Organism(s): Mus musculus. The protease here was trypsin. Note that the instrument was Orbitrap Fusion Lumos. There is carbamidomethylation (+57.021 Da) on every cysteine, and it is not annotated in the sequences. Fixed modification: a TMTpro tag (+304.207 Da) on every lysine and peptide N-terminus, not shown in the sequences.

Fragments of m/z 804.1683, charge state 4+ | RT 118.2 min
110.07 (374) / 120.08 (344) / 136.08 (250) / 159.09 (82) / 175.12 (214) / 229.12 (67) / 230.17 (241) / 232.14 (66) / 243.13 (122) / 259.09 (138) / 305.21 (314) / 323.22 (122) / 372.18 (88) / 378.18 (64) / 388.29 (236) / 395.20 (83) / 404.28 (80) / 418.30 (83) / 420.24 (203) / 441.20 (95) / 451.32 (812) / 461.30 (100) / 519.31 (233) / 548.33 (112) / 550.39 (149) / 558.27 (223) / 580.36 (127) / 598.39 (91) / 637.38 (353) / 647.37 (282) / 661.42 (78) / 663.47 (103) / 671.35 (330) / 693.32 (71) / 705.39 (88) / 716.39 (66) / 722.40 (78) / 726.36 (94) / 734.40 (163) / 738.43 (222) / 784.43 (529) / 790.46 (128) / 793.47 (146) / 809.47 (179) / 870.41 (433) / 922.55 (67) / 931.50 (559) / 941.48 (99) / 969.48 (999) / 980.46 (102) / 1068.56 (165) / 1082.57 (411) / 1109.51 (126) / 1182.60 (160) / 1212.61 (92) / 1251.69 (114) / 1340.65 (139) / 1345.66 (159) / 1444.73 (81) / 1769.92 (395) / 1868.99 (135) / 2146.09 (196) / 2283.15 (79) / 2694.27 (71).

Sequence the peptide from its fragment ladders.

The precursor m/z of 804.1683 at charge 4+ translates to a neutral mass of 3212.644 Da.

y-ion ladder, read starting at the C-terminus, from H2O plus a proton (19.018):
y1 175.12: +156.10 = R
y2 232.14: +57.02 = G
y3 395.20: +163.06 = Y
y4 558.27: +163.07 = Y
y5 671.35: +113.08 = L/I
y6 784.43: +113.08 = L/I
y7 931.50: +147.07 = F
y8 1068.56: +137.06 = H
y9 1182.60: +114.04 = N
y10 1345.66: +163.06 = Y
y11 1444.73: +99.07 = V
Gap between the last y ion and the whole peptide (MH+): 1768.92 = an open gap

Series: b; read from: N-terminus; start: a proton (1.007):
b1 420.24: +419.23 = D with the terminal +304.21
b2 519.31: +99.07 = V
b3 647.37: +128.06 = Q
b4 734.40: +87.03 = S
b6 980.46: +246.06 = a gap consistent with D + M
b7 1109.51: +129.05 = E
b(n) 1769.92: +660.41 = an open gap
b(n) 1868.99: +99.07 = V
b(n) 2146.09: +277.10 = a gap consistent with N + Y
b(n) 2283.15: +137.06 = H

Putting the steps together: DVQS<gap 246.06>E<gap 660.41>VYNHFLLYYGR. This is not a full sequence. L = Leu or Ile.

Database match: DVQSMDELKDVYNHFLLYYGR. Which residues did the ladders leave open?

246.06: MD, 246.067 by calculation
660.41: LK[+304.2071]D, 660.413 by calculation
Total: 3212.646 Da calculated, 3212.644 Da from the precursor.

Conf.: confident
Peak labels: 931.50 -> y7 | 784.43 -> y6 | 1769.92 -> b10 | 110.07 -> imm H | 120.08 -> imm F | 671.35 -> y5 | 305.21 -> tag ion | 647.37 -> b3 | 136.08 -> imm Y | 519.31 -> b2 | 558.27 -> y4 | 175.12 -> y1 | 420.24 -> b1 | 2146.09 -> b13 | 1068.56 -> y8 | 734.40 -> b4 | 1182.60 -> y9 | 1345.66 -> y10 | 1868.99 -> b11 | 790.46 -> int(DELK) | 1109.51 -> b7 | 243.13 -> int(EL) | 548.33 -> int(KD) | 980.46 -> b6 | 395.20 -> y3 | 1444.73 -> y11 | 2283.15 -> b14 | 661.42 -> int(LKD) | 716.39 -> b4-H2O | 232.14 -> y2 | 378.18 -> y3-NH3
Probable second peptide in the scan: EEYSGVIEEFLATGEK/3 at m/z 803.76, with 451.32 -> y1 | 580.36 -> y2 | 637.38 -> y3 | 726.36 -> b3 | 738.43 -> y4 | 809.47 -> y5 | 870.41 -> b5 | 922.55 -> y6 | 969.48 -> b6 | 1082.57 -> b7 | 1340.65 -> b9